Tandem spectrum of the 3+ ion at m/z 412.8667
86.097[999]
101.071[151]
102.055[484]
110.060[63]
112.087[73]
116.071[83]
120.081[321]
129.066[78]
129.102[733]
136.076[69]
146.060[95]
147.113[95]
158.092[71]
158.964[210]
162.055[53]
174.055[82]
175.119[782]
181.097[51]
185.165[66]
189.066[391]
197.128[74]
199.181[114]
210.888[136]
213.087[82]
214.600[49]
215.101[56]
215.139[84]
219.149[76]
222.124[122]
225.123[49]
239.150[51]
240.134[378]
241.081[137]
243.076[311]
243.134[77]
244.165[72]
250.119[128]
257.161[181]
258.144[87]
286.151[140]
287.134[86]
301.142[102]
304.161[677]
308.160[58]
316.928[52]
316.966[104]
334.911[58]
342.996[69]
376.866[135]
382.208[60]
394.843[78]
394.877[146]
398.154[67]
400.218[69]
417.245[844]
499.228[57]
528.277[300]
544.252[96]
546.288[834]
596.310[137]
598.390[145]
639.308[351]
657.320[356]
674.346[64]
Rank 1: KEGEEQGFQGK (prob. 0.90)
Mods: none
Explained intensity: 19%
Cleavages seen: 4 of 10
Protein: Putative Naphthalene 1,2-dioxygenase system ferredoxin subunit (NVIE_025420, A0A060HUQ4)
Location: 2-12
Species: Nitrososphaera viennensis
Measured neutral mass: 1235.578 Da
Marked peaks:
mz,ion
101.07,immonium Q
102.06,immonium E
120.08,immonium F
129.10,y1-H2O
147.11,y1
240.13,y4(2+)
258.14,b2
287.13,b5(2+)

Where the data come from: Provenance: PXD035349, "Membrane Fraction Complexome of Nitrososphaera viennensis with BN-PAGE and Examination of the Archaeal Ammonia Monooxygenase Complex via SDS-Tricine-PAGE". Sample origin: Nitrososphaera viennensis EN76. Sample details: strain: EN76; material: membrane fraction; medium: freshwater medium with ammonium chloride and pyruvate; setting: continuous bioreactor culture; extract: n-dodecyl-beta-D-maltoside solubilised membrane proteins, gel bands. Protein cleavage by trypsin. Measured on Q Exactive HF. Processing: isotope clusters collapsed and converted to charge 1; other peaks left as measured.